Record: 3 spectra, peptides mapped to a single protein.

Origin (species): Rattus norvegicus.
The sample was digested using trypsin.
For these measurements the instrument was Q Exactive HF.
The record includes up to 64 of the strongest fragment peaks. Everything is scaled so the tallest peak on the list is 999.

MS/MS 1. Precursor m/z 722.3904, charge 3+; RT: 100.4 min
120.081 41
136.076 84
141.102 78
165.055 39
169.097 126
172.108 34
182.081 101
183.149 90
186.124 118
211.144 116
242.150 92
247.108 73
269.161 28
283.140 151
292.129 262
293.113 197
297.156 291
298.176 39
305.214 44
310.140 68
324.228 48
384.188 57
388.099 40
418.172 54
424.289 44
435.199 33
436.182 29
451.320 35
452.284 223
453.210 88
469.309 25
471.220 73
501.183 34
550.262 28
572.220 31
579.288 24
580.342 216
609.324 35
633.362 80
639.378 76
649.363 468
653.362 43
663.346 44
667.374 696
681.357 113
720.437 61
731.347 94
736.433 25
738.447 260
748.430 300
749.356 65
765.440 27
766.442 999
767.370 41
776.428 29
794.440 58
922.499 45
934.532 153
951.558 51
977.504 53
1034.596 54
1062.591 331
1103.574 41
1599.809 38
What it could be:
* [+304.2071]-FQSVPAQPGQTSPLLQY | 99%
Peak labels: y1 182.081 | y2 310.140 | y5 633.362 | y10 1103.574 | b1 452.284 | b2 580.342 | b3 667.374 | b4 766.442 | b6 934.532 | b7 1062.591 | y2-H2O 292.129 | y2-NH3 293.113 | b3-H2O 649.363 | b4-H2O 748.430 | a1 424.289 | a3 639.378 | a4 738.447 | a7 1034.596 | internal-PA-CO 141.102 | internal-PA 169.097 | internal-PL-CO 183.149 | internal-PL 211.144 | internal-LQ 242.150 | internal-QPG 283.140 | internal-PAQ 297.156 | internal-SPL 298.176 | internal-PLL 324.228 | internal-PGQT 384.188 | internal-PGQTS 471.220 | internal-PAQPGQ 579.288 | immonium F 120.081 | immonium Y 136.076 | cleaved tag 305.214

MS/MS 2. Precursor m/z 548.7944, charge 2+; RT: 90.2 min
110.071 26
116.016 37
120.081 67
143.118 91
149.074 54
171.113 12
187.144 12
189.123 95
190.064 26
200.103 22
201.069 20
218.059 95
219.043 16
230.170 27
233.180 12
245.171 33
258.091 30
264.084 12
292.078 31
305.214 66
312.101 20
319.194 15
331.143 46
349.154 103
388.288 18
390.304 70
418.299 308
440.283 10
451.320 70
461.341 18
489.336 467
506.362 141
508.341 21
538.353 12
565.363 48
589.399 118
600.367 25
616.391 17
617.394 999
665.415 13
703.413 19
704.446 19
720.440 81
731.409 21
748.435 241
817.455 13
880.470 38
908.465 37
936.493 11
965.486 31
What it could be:
* [+304.2071]-LAQMC[+57.0215]GL | 99%
Peak labels: y2 189.123 | y3 349.154 | b1 418.299 | b2 489.336 | b3 617.394 | b4 748.435 | b5 908.465 | b6 965.486 | y2-H2O 171.113 | y3-H2O 331.143 | b3-NH3 600.367 | b4-NH3 731.409 | a1 390.304 | a2 461.341 | a3 589.399 | a4 720.440 | a5 880.470 | internal-C[+57.0215]G-CO 190.064 | internal-AQ 200.103 | internal-C[+57.0215]G 218.059 | internal-MC[+57.0215]-CO 264.084 | internal-MC[+57.0215] 292.078 | cleaved tag 305.214

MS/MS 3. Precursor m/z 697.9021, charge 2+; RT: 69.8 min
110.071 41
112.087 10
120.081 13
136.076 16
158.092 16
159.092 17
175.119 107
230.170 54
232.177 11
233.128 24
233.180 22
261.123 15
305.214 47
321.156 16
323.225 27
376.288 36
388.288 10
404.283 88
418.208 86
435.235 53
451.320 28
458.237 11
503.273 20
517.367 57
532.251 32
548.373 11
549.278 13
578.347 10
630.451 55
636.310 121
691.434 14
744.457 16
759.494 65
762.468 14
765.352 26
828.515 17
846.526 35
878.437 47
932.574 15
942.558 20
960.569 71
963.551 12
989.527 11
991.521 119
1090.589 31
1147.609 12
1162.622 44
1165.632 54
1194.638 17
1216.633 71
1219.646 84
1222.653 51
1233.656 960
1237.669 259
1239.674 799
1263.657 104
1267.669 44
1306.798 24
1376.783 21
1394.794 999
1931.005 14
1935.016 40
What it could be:
* [+304.2071]-VLLESNPYR | 99%
Peak labels: y1 175.119 | y3 435.235 | y4 549.278 | y5 636.310 | y6 765.352 | y7 878.437 | y8 991.521 | b1 404.283 | b2 517.367 | b3 630.451 | b4 759.494 | b5 846.526 | b6 960.569 | y1-NH3 158.092 | y2-NH3 321.156 | y3-NH3 418.208 | y4-NH3 532.251 | b5-H2O 828.515 | b6-H2O 942.558 | a1 376.288 | a6 932.574 | parent 1394.794 | immonium R-NH3 112.087 | immonium Y 136.076 | cleaved tag 305.214

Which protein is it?
Clathrin heavy chain 1 (Cltc, P11442).